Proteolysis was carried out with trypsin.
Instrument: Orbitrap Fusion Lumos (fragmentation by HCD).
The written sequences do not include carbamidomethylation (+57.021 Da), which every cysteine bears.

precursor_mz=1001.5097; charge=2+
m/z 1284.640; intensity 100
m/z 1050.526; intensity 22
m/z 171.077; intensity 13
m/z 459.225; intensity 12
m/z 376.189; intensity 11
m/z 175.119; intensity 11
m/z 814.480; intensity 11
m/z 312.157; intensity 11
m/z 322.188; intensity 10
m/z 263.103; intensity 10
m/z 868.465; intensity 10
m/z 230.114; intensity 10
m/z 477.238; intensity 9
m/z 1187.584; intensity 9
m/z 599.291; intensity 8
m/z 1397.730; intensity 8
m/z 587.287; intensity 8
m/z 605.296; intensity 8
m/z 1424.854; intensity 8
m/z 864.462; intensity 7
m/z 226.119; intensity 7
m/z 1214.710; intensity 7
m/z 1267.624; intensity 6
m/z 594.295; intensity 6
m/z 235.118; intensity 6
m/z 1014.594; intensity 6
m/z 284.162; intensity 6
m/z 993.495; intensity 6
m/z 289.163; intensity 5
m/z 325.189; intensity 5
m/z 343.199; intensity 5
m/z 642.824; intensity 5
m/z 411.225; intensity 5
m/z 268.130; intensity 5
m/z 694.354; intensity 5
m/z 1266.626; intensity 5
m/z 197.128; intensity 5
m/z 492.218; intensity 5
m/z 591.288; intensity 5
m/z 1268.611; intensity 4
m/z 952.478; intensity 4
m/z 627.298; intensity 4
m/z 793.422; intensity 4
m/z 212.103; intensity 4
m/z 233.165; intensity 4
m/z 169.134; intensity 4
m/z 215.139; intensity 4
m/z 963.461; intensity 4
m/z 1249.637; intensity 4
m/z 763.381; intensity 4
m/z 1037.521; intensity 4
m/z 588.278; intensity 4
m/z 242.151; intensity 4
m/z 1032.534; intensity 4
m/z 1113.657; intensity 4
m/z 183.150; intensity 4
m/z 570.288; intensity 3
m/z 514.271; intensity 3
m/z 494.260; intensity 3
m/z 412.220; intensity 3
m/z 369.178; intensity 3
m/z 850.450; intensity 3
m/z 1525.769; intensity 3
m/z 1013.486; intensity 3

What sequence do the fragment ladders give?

Given a precursor m/z of 1001.5097 and a charge of 2+, the neutral mass equals 2001.005 Da.

y ladder, starting at 19.018 for water plus a proton, read from the C-terminus:
y1 175.119: +156.101 = R
y2 322.188: +147.069 = F
y? 694.354: +372.166 = a gap consistent with W + W
y? 793.422: +99.068 = V
y? 864.462: +71.040 = A
y? 993.495: +129.033 = E
y? 1050.526: +57.031 = G
y? 1187.584: +137.058 = H
y? 1284.640: +97.056 = P
y? 1397.730: +113.090 = L/I
y? 1525.769: +128.039 = Q
The gap from the last y ion to the whole peptide (MH+) is 476.24, which corresponds to a gap that this step does not resolve

The b ladder begins at 1.007 (a proton) and is read from the N-terminus:
b2 263.103: +262.096 = perhaps D + F, or M + M (order unknown)
b3 376.189: +113.086 = L/I
b4 477.238: +101.049 = T
b5 605.296: +128.058 = Q

That gives (262.096 Da)LTQLPHGEAV(372.166 Da)FR; these steps do not settle the rest. Each L may be isoleucine.

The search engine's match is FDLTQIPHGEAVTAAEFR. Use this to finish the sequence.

Gap 262.096 -> FD (262.095)
Gap 372.166 -> TAAE (372.164)
Calculated mass 2000.996 Da; observed 2001.005 Da.

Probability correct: 99%
Fragment ions: y1 175.119, internal LT-H2O 197.128, internal TQ-H2O 212.103, internal LT 215.139, internal TQ 230.114, internal PH 235.118, internal QI 242.151, b2 263.103, y2 322.188, internal LTQ-H2O 325.189, internal LTQ 343.199, b3 376.189, b4-H2O 459.225, b4 477.238, internal PHGEA 492.218, b5-H2O 587.287, internal PHGEAV 591.288, y11^2 594.295, b5 605.296, y12^2 642.824, y6 694.354, y7 793.422, y8 864.462, y9 993.495, y10 1050.526, y11 1187.584, y12-H2O 1266.626, y12-NH3 1267.624, y12 1284.640, y13 1397.730, y14 1525.769